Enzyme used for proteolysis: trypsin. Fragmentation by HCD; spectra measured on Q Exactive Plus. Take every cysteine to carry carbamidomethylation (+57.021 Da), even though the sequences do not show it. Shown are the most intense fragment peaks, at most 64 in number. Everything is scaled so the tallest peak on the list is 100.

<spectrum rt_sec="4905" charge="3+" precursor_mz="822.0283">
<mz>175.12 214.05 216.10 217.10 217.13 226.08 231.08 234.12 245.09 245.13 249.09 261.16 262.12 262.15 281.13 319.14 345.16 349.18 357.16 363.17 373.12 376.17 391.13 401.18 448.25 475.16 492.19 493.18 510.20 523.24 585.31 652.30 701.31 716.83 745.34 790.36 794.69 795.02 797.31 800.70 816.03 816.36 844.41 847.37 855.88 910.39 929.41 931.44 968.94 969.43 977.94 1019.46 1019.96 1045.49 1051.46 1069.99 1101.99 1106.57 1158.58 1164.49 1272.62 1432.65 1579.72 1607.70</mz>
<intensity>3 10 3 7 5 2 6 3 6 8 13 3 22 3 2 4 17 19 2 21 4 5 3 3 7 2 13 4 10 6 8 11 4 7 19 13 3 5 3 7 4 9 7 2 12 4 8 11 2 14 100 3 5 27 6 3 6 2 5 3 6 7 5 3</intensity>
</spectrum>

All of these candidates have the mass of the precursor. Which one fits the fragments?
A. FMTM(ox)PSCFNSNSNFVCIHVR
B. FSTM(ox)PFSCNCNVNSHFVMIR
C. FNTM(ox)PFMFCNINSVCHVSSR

Choice C, FNTM(ox)PFMFCNINSVCHVSSR. How many b and y ions does each candidate match? 2 for A, 1 for B and 23 for C.

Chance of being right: 0.99
Interpreted peaks:
m/z 175.12: y1
m/z 216.10: internal NT
m/z 217.13: internal PF-28
m/z 231.08: internal TM(ox)-18
m/z 234.12: a2
m/z 245.09: b2-17
m/z 245.13: internal PF
m/z 249.09: internal TM(ox)
m/z 262.12: b2
m/z 262.15: y2
m/z 345.16: b3-18
m/z 349.18: y3
m/z 363.17: b3
m/z 376.17: internal PFM
m/z 448.25: y4
m/z 492.19: b4-18
m/z 510.20: b4
m/z 523.24: y9^2+
m/z 585.31: y5
m/z 701.31: y17^3+
m/z 716.83: y12^2+
m/z 745.34: y6
m/z 790.36: y13^2+
m/z 797.31: internal PFMFCN
m/z 800.70: p-64^3+
m/z 816.03: p-18^3+
m/z 816.36: p-17^3+
m/z 844.41: y7
m/z 847.37: y14-17^2+
m/z 855.88: y14^2+
m/z 929.41: y15^2+
m/z 931.44: y8
m/z 968.94: y16-18^2+
m/z 969.43: y16-17^2+
m/z 977.94: y16^2+
m/z 1019.46: y17-64^2+
m/z 1019.96: y17-64^2+ isotope
m/z 1045.49: y9
m/z 1051.46: y17^2+
m/z 1158.58: y10
m/z 1272.62: y11
m/z 1432.65: y12
m/z 1579.72: y13